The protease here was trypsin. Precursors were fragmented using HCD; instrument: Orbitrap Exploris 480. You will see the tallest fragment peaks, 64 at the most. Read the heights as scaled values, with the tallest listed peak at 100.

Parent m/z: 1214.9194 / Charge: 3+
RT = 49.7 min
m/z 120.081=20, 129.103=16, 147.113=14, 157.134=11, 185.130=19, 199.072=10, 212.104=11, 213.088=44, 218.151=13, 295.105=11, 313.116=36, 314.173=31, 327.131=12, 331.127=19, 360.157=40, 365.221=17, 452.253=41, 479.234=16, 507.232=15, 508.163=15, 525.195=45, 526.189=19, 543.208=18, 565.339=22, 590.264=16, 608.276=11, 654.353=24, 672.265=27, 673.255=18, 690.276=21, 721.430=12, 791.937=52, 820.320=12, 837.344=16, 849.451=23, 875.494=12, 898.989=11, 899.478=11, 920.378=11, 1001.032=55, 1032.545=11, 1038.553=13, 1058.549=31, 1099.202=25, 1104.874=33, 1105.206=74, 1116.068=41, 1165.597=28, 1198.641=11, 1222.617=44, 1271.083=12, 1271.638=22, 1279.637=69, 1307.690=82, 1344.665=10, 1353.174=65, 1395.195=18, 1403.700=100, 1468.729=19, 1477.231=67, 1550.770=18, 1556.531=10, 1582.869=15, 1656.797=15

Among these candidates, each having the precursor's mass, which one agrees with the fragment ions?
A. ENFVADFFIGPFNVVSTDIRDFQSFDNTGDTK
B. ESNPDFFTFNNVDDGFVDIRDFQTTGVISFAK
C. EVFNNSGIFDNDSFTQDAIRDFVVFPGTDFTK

It's B: ESNPDFFTFNNVDDGFVDIRDFQTTGVISFAK.

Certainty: 99%
Peak annotations: 1403.700 is y25++ | 1105.206 is y29+++ iso1 | 1279.637 is y23++ | 1477.231 is y26++ | 1353.174 is y24++ | 1001.032 is y18++ | 791.937 is y14++ | 525.195 is b5-H2O | 1222.617 is y22++ | 213.088 is internal PD | 1116.068 is y20++ | 452.253 is y4 | 360.157 is internal PDF | 313.116 is b3-H2O | 1104.874 is y29+++ | 1058.549 is y19++ | 1165.597 is y21++ | 672.265 is b6-H2O | 849.451 is y15++ | 565.339 is y5 | 690.276 is b6 | 120.081 is immonium F | 1468.729 is y26-NH3++ | 331.127 is b3 | 1550.770 is y27++ | 673.255 is b6-NH3 | 1395.195 is y25-NH3++ | 543.208 is b5 | 365.221 is y3 | 129.103 is y1-H2O | 837.344 is b7 | 1656.797 is y29++ | 1582.869 is y14 | 147.113 is y1 | 218.151 is y2 | 721.430 is y7 | 327.131 is internal NPD | 820.320 is b7-NH3 | 920.378 is b8-H2O | 898.989 is y16++ | 608.276 is internal PDFFT | 212.104 is internal NP | 1344.665 is y24-NH3++ | 199.072 is b2-H2O